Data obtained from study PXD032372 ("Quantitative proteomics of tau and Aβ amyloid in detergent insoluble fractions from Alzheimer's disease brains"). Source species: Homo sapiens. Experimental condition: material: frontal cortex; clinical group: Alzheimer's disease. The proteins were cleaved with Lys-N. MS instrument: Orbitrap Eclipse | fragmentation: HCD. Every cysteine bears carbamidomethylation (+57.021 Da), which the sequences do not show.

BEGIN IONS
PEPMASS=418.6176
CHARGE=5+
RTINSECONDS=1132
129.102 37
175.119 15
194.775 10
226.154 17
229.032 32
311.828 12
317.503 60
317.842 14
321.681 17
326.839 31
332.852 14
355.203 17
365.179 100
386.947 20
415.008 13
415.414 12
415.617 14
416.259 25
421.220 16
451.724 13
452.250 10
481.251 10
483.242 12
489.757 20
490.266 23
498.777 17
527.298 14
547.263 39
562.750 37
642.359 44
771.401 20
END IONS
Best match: RRRGEEGHDPKEPEQLR (90%)
Modifications: none | Chemical formula: C85H141N33O29 | Calculated mass: 2088.0573 Da | Error: -2.7 ppm | Explained intensity: 59% | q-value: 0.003 | Protein: Heterogeneous nuclear ribonucleoprotein A3 (HNRNPA3, P51991) | Location: 19-35 | Species: Homo sapiens | Measured neutral mass: 2088.052 Da | Specificity: one end was not made by the enzyme | Residues whose order the peaks leave open: R1-G7, P10-K11, P13-E14, Q15-L16
Matched peaks: y1 at 175.119, y3 at 416.259, y5 at 642.359, y5^2+ at 321.681, y6 at 771.401, y8^2+ at 498.777, y8^3+ at 332.852, b7^2+ at 421.220, b8^2+ at 489.757, b8^3+ at 326.839, b9^2+ at 547.263, b9^3+ at 365.179, b12^3+ at 483.242, y4-H2O at 527.298, y8-NH3^2+ at 490.266, b3-H2O^2+ at 226.154, PKEP internal at 452.250